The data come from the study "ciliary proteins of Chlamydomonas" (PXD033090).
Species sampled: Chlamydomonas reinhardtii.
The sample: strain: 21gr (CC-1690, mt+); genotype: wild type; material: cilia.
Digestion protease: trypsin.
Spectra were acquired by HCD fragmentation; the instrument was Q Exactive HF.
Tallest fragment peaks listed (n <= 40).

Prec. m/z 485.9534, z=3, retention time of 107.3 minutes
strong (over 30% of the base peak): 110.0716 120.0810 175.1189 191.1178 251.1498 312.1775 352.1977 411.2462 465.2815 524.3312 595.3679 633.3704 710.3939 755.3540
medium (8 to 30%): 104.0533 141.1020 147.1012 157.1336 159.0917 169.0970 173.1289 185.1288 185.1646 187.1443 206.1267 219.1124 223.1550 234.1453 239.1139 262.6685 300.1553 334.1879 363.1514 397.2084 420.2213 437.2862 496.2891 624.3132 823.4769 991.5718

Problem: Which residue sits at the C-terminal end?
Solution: R, that is, arginine.

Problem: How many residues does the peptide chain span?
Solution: The peptide has 13 residues.

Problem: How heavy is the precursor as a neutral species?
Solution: 1454.838 Da = 3 × (m/z − 1.00728).

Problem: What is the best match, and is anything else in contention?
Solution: LTHLPALDALVHR
Posterior probability: 99%

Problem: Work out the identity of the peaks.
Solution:
411.2462: y3
175.1189: y1
352.1977: b3
110.0716: imm(H)
710.3939: y6
312.1775: y2
595.3679: y5
524.3312: y4
465.2815: b4
251.1498: HL internal
633.3704: b6
223.1550: HL-CO internal
169.0970: PA internal
991.5718: y9
334.1879: b3-H2O
239.1139: TH internal
437.2862: a4
157.1336: AL-CO internal
187.1443: a2
206.1267: y3++
397.2084: PALD internal
496.2891: y9++
141.1020: PA-CO internal
823.4769: y7
185.1288: AL internal
300.1553: ALD internal
262.6685: y4++

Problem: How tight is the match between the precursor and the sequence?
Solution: The error is +1.8 ppm, given a calculated m/z of 485.9525.

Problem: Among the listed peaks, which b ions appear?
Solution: b3, b4 and b6.

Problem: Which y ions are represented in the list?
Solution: y1, y2, y3, y4, y5, y6, y7 and y9.